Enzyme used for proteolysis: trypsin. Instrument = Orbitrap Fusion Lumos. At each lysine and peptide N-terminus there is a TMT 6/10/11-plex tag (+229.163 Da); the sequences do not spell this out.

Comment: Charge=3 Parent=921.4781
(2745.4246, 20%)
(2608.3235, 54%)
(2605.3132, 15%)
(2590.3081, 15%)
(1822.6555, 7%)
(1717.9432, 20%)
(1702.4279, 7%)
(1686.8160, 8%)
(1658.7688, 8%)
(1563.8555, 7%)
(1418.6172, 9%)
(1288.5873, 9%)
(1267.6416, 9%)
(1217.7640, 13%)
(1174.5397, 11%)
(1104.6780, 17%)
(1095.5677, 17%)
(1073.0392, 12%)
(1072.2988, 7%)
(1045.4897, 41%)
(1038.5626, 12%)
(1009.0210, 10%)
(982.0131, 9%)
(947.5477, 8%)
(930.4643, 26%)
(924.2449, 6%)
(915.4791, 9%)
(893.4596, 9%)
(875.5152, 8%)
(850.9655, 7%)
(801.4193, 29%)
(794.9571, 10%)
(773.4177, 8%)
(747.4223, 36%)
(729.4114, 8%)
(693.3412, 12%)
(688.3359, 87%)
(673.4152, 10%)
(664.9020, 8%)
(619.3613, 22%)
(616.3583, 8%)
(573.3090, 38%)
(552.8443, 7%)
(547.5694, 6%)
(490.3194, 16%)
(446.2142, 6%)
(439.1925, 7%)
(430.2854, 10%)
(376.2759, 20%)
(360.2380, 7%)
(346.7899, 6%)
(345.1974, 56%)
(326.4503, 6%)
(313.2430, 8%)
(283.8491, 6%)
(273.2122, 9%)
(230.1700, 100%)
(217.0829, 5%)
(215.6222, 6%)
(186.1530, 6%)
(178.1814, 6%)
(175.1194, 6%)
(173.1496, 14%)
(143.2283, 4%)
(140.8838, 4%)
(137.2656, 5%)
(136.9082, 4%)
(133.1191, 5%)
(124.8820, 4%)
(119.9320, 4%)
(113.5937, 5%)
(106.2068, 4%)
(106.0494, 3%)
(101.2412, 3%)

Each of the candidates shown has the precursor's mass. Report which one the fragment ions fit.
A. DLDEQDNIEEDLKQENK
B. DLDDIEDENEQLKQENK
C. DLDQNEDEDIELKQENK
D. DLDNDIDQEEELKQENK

Pick B, DLDDIEDENEQLKQENK.

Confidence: 99%
Identified fragments: 376.28 y1 +K | 490.32 y2 +N | 619.36 y3 +E | 747.42 y4 +Q | 1104.68 y5 +K | 552.84 y5 2+ | 1217.76 y6 +L | 673.42 y7 2+ +Q | 794.96 y9 2+ +NE | 1717.94 y10 +E | 1095.57 y14 2+ | 345.20 b1 +D | 573.31 b3 +LD | 688.34 b4 +D | 801.42 b5 +I | 930.46 b6 +E | 1045.49 b7 +D | 1174.54 b8 +E | 1288.59 b9 +N | 1658.77 b12 +EQL | 729.41 y4-H2O | 664.90 y7-NH3 2+ | 850.97 y10-NH3 2+ | 430.29 a2 | 915.48 p-H2O 3+ | 230.17 cleaved tag